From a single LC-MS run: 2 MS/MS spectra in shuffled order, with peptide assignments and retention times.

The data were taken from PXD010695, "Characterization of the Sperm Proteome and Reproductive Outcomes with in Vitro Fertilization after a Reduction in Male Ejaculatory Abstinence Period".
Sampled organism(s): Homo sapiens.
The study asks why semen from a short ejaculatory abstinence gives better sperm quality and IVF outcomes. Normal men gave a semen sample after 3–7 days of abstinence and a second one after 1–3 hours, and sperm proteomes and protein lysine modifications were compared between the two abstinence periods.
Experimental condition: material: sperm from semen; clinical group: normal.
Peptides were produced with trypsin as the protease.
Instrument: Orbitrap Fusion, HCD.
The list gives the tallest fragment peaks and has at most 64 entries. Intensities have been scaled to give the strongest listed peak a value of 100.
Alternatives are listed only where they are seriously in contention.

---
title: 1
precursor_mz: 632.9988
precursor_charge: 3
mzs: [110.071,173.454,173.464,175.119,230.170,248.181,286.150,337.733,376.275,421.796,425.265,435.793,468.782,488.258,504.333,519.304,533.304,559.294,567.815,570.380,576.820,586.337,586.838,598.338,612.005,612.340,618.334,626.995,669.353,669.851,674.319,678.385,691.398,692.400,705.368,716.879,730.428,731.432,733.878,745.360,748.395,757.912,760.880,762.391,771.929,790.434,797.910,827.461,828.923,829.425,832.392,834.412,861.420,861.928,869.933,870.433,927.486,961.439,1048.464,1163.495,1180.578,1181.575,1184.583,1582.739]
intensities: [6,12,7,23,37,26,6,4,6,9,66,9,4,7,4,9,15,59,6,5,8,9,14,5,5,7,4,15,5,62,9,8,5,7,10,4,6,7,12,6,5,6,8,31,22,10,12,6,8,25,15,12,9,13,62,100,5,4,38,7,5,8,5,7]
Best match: [TMT6plex]-FK[TMT6plex]DSESADAGGAQR [confident, 99%]
Assigned peaks: y1 (175.119); cleaved tag (230.170); y2-NH3 (286.150); b3(2+) (425.265); b4(2+) (468.782); y5 (488.258); b5(2+) (533.304); y6 (559.294); b6-H2O(2+) (567.815); b6(2+) (576.820); b7(2+) (612.340); prec-H2O(3+) (626.995); b8(2+) (669.851); y7 (674.319); b9(2+) (705.368); b10(2+) (733.878); y8 (745.360); y13(2+) (760.880); b11(2+) (762.391); b12(2+) (797.910); y9 (832.392); y10 (961.439); y11 (1048.464); y12 (1163.495)
Elution time: 14.8 minutes

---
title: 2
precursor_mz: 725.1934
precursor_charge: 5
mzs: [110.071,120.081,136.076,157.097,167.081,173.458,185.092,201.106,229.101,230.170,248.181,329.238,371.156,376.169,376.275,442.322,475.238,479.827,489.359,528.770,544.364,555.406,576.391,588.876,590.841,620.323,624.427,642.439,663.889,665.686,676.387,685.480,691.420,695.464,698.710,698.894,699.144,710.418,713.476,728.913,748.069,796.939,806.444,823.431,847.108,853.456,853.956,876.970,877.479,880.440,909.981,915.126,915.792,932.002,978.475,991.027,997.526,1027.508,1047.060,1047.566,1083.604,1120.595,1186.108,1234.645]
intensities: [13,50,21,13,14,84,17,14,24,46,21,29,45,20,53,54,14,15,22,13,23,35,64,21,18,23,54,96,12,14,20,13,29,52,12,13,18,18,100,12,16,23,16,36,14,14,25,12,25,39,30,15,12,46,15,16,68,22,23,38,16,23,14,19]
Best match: [TMT6plex]-VIISAPSADAPMFVMGVNHEK[TMT6plex]YDN[Deamidated]SLK[TMT6plex] [confident, 99%]
Assigned peaks: imm(H) (110.071); imm(F) (120.081); imm(Y) (136.076); internal GV (157.097); internal PS-H2O (167.081); internal PS (185.092); internal PM-CO (201.106); internal PM (229.101); cleaved tag (230.170); b1 (329.238); internal PSAD (371.156); internal PMF (376.169); y1 (376.275); b2 (442.322); internal PMFV (475.238); y2 (489.359); b3 (555.406); y3 (576.391); b4-H2O (624.427); b4 (642.439); y7(2+) (663.889); a5 (685.480); y4 (691.420); b5-H2O (695.464); b5 (713.476); y9(2+) (796.939); y5 (806.444); y17(3+) (823.431); y18(3+) (847.108); y10(2+) (853.956); y12(2+) (932.002); y13(2+) (997.526); y14(2+) (1047.060); y14(2+) M+1 (1047.566); y15(2+) (1120.595); y16(2+) (1186.108); y17(2+) (1234.645)
Elution time: 30.4 minutes